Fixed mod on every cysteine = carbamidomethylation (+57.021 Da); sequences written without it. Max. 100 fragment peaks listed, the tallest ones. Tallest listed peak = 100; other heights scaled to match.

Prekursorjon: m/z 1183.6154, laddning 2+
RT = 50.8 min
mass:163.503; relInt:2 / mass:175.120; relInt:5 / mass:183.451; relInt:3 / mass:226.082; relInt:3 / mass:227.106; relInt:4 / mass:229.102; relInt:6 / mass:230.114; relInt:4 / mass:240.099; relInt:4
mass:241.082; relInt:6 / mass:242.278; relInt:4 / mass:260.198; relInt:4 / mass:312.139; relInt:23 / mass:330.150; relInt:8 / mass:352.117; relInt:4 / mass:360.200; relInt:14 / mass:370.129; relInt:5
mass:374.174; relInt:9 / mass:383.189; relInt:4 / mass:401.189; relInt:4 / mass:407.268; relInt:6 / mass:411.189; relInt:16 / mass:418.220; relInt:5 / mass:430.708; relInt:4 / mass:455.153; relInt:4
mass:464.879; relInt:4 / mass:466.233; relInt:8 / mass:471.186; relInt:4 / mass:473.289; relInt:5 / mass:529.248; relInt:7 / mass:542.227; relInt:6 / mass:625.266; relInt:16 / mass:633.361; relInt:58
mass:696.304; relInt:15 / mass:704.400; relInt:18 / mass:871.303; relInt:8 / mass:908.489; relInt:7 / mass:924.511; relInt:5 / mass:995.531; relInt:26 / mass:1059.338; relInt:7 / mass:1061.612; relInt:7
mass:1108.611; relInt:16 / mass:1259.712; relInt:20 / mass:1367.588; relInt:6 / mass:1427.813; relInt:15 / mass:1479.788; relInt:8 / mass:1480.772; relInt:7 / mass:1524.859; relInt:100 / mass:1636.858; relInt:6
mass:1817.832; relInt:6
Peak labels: 175.120 y1 +R | 360.200 y3 +GQ | 473.289 y4 +I | 1061.612 y9 | 1259.712 y11 +PT | 1427.813 y13 +PA | 1524.859 y14 +P | 411.189 b4 | 542.227 b5 +M | 625.266 b6-18 | 696.304 b7-18 | 229.102 int PM | 312.139 int TPM-18 | 330.150 int TPM | 401.189 int PMTA | 529.248 int PMTAQ
Best match: (pyro)-QTTPMTAQPPAPTFSLLQIGQR (prob. 0.90)
Molecular formula: C105H168N28O32S; Share of listed intensity explained: 50%; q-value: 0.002; Protein match: Calcium-activated chloride channel regulator 1 (Clca1, Q9D7Z6); Location: 285-306; Measured neutral mass: 2365.216 Da; Order not fixed by the main ion series: Q1-P4, T6-Q8, P10-A11, P12-T13, F14-Q18, G20-Q21

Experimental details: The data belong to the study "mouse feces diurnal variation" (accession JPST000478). The sample analysed here came from Mus musculus. The study examines diurnal variation of the mouse fecal metaproteome. Feces were collected at several time points of the day (T1–T3) on several days (D1–D3), apparently from several mice, and analysed by shotgun proteomics. Fecal metaproteome; shotgun LC-MS/MS on a Q Exactive. Recorded for this sample: material: feces. Cleavage enzyme: trypsin. Tandem mass spectra were obtained on Q Exactive.